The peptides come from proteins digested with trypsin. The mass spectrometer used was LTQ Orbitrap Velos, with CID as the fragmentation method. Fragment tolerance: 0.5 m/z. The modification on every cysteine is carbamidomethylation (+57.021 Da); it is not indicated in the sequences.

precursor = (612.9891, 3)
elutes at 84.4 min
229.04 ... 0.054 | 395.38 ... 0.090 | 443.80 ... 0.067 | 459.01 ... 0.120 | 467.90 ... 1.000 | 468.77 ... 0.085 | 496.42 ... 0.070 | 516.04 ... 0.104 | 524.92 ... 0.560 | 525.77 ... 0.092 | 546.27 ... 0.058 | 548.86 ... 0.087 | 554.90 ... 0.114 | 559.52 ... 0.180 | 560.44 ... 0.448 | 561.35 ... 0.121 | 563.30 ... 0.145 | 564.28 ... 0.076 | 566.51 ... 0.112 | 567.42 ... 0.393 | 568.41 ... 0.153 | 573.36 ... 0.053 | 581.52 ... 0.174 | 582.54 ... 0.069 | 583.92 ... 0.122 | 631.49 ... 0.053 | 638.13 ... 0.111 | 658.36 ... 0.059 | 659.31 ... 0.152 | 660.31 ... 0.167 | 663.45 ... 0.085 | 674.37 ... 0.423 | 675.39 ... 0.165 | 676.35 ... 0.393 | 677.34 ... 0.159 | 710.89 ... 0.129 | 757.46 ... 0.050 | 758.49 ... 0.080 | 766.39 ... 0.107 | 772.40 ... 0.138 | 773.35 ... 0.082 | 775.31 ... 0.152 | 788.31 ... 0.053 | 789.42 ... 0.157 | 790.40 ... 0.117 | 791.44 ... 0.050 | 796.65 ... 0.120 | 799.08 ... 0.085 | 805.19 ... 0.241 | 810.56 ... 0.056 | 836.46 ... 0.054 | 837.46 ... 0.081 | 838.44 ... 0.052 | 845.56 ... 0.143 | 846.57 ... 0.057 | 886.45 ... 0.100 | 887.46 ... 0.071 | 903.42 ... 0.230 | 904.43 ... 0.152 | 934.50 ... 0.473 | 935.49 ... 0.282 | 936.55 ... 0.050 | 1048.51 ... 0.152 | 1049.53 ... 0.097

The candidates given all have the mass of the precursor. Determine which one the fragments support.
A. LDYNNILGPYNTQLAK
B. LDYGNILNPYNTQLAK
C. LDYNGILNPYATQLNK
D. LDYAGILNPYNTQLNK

Best fit: B

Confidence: 0.99
Peaks accounted for: 229.04 is b_2 | 467.90 is y_8++ | 524.92 is y_9++ | 546.27 is b_5-NH3 | 560.44 is y_5 | 561.35 is y_5 isotope | 563.30 is b_5 | 581.52 is y_10++ | 638.13 is y_11++ | 658.36 is b_6-H2O | 659.31 is b_6-NH3 | 674.37 is y_6 | 675.39 is y_6 isotope | 676.35 is b_6 | 677.34 is b_6 isotope | 772.40 is b_7-NH3 | 773.35 is b_7-NH3 isotope | 789.42 is b_7 | 805.19 is y_14++ | 810.56 is b_14++ | 837.46 is y_7 | 838.44 is y_7 isotope | 886.45 is b_8-NH3 | 887.46 is b_8-NH3 isotope | 903.42 is b_8 | 904.43 is b_8 isotope | 934.50 is y_8 | 935.49 is y_8 isotope | 1048.51 is y_9 | 1049.53 is y_9 isotope